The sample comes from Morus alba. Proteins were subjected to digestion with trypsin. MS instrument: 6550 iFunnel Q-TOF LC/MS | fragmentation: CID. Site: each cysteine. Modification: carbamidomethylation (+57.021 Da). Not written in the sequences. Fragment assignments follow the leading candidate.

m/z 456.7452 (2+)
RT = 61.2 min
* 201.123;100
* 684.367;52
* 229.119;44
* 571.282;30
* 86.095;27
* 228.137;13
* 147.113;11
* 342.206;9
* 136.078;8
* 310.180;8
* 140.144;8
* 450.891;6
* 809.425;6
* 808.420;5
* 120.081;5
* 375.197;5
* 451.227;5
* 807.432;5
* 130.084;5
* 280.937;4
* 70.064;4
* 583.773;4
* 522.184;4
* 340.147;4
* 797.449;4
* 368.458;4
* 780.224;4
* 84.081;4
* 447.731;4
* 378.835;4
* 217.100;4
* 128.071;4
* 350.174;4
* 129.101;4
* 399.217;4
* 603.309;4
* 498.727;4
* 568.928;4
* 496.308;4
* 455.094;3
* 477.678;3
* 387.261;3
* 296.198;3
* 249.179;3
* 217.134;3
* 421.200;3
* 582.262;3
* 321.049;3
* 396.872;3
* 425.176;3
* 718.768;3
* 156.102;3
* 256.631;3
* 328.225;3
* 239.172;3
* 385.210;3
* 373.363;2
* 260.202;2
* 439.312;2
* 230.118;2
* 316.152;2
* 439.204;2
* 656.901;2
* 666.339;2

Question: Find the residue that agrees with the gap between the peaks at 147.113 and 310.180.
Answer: The interval measures 163.067 and matches tyrosine (Y), residue mass 163.063.

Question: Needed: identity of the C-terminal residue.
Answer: Lysine, written K.

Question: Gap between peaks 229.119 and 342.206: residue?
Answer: It works out to 113.087, which fits leucine or isoleucine (L/I) (residue mass 113.084).

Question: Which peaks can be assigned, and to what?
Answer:
| m/z | ion |
|---|---|
| 147.113 | y1 |
| 310.180 | y2 |
| 571.282 | y4 |
| 684.367 | y5 |
| 797.449 | y6 |
| 229.119 | b2 |
| 342.206 | b3 |
| 603.309 | b5 |
| 129.101 | y1-H2O |
| 130.084 | y1-NH3 |
| 201.123 | a2 |
| 447.731 | prec-H2O++ |
| 84.081 | imm(K-NH3) |
| 86.095 | imm(L/I) |
| 120.081 | imm(F) |
| 136.078 | imm(Y) |

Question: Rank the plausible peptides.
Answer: {"DLLNFYK": "strong, 95%"}

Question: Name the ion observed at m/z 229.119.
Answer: m/z 229.119 = b2; the first 2 residues (DL), charge 1+.

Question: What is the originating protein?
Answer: Elongation factor Tu (L484_025018, W9QVI5, Morus notabilis), residues 232 to 238.

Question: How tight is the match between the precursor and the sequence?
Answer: The deviation from the calculated m/z of 456.7449 is +0.6 ppm.